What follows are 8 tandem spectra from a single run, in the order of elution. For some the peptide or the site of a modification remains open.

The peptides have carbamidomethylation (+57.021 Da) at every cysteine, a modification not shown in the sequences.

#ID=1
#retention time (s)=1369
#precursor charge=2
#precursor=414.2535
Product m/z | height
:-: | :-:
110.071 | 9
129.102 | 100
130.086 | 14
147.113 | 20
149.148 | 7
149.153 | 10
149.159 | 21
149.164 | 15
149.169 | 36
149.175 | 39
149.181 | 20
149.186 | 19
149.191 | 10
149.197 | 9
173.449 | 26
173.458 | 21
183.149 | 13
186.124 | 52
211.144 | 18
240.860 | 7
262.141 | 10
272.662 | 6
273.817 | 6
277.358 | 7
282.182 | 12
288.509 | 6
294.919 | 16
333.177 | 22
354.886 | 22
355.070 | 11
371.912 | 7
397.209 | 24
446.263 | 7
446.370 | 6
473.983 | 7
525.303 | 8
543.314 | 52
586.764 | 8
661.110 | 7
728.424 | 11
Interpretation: VGKPLADK, probability 0.95
Peak identities: a2+ (129.102); y5+ (543.314); int. PLAD (397.209); y3+ (333.177); y1+ (147.113); y1-NH3+ (130.086); int. PLA (282.182); y7+ (728.424); y2+ (262.141); y5-H2O+ (525.303); y4+ (446.263)

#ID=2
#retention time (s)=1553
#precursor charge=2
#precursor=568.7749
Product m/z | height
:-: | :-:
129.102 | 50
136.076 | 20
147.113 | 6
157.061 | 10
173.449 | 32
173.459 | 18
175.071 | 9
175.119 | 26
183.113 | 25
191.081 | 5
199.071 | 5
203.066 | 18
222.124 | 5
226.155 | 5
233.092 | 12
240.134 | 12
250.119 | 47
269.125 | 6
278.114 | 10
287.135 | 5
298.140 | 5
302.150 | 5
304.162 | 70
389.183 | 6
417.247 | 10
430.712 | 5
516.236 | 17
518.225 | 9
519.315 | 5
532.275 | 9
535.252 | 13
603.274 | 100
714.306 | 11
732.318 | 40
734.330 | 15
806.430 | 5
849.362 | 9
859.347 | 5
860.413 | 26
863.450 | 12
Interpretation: no reliable match

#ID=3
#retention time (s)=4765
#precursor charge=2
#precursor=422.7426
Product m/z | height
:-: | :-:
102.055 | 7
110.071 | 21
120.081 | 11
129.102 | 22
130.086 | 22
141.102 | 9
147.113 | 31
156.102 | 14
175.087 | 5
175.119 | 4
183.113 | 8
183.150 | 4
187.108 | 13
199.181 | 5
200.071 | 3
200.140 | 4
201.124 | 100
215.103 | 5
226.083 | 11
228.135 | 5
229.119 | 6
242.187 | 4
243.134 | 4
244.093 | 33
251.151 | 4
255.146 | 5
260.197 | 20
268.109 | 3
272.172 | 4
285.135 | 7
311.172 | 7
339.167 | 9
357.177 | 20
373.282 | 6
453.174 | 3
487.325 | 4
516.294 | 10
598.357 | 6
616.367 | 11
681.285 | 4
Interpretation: DIENLLK, probability 0.85 / anything else, probability 0.15
Peak identities: a2+ (201.124); int. EN (244.093); y1+ (147.113); y1-NH3+ (130.086); y1-H2O+ (129.102); int. IEN (357.177); y2+ (260.197); y5+ (616.367); int. EN-H2O (226.083); int. IEN-H2O (339.167); immonium E (102.055); b2+ (229.119); y5-H2O+ (598.357); y3+ (373.282); int. NL (228.135); int. NL-CO (200.140); y4+ (487.325); int. IE (243.134); y2-H2O+ (242.187)

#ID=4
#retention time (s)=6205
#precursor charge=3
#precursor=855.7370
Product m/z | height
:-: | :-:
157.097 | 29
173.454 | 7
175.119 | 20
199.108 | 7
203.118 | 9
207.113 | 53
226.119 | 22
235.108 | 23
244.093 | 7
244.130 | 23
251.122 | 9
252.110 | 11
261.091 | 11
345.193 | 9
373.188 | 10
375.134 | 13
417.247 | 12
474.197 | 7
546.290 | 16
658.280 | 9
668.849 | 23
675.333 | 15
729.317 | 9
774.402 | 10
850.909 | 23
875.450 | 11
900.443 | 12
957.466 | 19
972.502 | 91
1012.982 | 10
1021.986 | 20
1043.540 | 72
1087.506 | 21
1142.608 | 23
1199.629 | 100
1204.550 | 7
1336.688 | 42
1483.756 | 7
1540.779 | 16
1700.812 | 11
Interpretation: no peptide assigned
Seems to contain ions of: GVSFMENVCGFHGVAPTVEELER, 3+, precursor 855.40. Ions: b2+ (157.097); y1+ (175.119); b3+ (244.130); y3+ (417.247); y4+ (546.290); y5+ (675.333); y6+ (774.402); y7+ (875.450); y8+ (972.502); y9+ (1043.540); y10+ (1142.608); y11+ (1199.629); y12+ (1336.688); y13+ (1483.756); y14+ (1540.779); y15+ (1700.812)

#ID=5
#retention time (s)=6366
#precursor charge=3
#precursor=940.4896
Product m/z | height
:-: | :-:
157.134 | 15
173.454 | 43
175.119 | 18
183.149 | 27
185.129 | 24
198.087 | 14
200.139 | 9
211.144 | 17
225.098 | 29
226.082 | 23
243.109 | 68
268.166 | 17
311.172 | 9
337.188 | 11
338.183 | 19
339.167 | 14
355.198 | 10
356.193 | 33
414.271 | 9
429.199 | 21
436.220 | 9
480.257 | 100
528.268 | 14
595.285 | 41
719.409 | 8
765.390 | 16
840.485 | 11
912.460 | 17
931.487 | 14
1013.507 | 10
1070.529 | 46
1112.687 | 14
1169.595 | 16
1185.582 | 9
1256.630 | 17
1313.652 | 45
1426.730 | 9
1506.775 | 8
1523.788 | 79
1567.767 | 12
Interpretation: no confident match
Seems to contain ions of: QNLPLGSVGTFGIDGTFR, 2+, precursor 939.99. Ions: y1+ (175.119); b2+ (243.109); b3+ (356.193); y4+ (480.257); y5+ (595.285); y7+ (765.390); y8+ (912.460); y9+ (1013.507); y10+ (1070.529); y11+ (1169.595); y12+ (1256.630); y13+ (1313.652); y14+ (1426.730); y15+ (1523.788)

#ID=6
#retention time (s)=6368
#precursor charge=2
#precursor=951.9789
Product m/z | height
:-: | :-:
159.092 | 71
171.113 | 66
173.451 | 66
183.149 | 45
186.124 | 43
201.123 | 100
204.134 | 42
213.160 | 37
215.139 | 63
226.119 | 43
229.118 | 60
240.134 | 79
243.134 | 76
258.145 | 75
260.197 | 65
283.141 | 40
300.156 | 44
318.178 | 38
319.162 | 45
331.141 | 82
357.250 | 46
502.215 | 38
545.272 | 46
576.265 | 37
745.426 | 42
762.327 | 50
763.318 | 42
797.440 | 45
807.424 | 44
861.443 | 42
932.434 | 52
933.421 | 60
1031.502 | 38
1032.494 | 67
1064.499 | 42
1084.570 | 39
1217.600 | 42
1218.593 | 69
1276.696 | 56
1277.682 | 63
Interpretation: LESGWISVVGIADEENGK, probability 0.90
Peak identities: int. SGW (331.141); b2+ (243.134); immonium W (159.092); a2+ (215.139); y9+ (932.434); y7+ (762.327); int. IAD (300.156); y2-H2O+ (186.124); y12+ (1217.600); y2+ (204.134); y3+ (318.178); y10+ (1031.502); y5+ (576.265)

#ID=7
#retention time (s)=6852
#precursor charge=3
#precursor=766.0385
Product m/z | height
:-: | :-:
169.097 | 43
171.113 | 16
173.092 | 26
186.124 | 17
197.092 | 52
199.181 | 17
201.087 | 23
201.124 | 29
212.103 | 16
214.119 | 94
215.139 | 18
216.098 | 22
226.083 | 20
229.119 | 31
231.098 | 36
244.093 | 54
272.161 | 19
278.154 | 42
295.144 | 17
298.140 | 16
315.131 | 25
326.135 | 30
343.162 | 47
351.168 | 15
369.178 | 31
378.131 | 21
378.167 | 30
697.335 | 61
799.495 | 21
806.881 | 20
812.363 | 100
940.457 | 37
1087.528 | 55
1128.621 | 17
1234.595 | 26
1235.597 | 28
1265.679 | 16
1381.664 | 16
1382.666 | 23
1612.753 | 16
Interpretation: unidentified

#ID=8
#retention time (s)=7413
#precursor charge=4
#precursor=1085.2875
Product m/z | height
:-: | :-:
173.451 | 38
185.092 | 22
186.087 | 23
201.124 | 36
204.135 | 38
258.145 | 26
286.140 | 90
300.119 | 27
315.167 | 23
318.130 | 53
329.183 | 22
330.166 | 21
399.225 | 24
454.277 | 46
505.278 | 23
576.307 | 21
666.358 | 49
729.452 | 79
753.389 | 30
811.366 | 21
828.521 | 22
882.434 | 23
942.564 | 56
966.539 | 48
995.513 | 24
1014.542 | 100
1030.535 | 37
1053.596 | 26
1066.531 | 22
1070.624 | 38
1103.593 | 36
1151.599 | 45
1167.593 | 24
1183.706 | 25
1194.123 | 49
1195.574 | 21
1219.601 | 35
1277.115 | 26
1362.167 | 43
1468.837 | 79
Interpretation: no confident match

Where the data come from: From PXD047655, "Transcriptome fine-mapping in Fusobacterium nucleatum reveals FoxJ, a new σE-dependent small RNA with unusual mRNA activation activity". Taxon: Fusobacterium nucleatum subsp. nucleatum ATCC 23726. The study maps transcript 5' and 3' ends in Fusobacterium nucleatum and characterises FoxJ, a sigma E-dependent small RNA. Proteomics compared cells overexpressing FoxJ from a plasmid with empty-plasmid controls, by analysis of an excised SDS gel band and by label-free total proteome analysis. Sample conditions: strain: ATCC 23726; material: cells; genome: NZ_CP028109.1. Protease for the digest: trypsin. Recorded with HCD fragmentation (instrument: Orbitrap Fusion).